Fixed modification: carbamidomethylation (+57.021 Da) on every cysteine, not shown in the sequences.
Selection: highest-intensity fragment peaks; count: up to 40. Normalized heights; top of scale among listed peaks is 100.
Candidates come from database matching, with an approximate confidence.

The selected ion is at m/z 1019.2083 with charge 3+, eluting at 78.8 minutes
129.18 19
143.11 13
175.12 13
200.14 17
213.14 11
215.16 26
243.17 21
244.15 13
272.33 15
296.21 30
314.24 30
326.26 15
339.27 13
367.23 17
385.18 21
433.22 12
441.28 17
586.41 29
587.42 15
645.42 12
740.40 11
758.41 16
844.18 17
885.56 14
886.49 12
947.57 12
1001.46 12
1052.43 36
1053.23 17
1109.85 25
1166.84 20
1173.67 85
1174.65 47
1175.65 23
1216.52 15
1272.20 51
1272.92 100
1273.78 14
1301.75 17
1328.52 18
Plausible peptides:
#1 ELAAQPDIDGFLVGGASLKPEFVDIINAR, fairly high, 90%
Mods: none | Calculated monoisotopic mass: 3054.6026 Da | Explained intensity: 55% | Backbone bonds with an ion: 12 of 28 | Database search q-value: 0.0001 | Protein: Triosephosphate isomerase (A0A913Y7B0) | Residues: 218-246 | Protein's organism: Exaiptasia diaphana
What each peak is:
y1	175.12
y5	586.41
y8	947.57
y10	1173.67
y11	1301.75
y16(2+)	844.18
y20(2+)	1052.43
y21(2+)	1109.85
y21(3+)	740.40
y24(2+)	1272.20
b2	243.17
b3	314.24
b4	385.18
b3-18	296.21
b4-18	367.23
a2	215.16
y5 M+1	587.42
y10 M+1	1174.65

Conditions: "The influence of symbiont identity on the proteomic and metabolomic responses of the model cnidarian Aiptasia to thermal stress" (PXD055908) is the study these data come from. Organism of origin: Exaiptasia diaphana. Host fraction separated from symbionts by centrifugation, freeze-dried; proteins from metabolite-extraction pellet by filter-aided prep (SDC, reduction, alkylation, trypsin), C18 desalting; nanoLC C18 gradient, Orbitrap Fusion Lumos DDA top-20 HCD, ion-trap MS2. Sample details: material: host tissue fraction (symbionts removed). Protease for the digest: trypsin. Run on Orbitrap Fusion Lumos, fragmented with HCD. Low-resolution MS/MS; allow 0.5 m/z on fragment masses.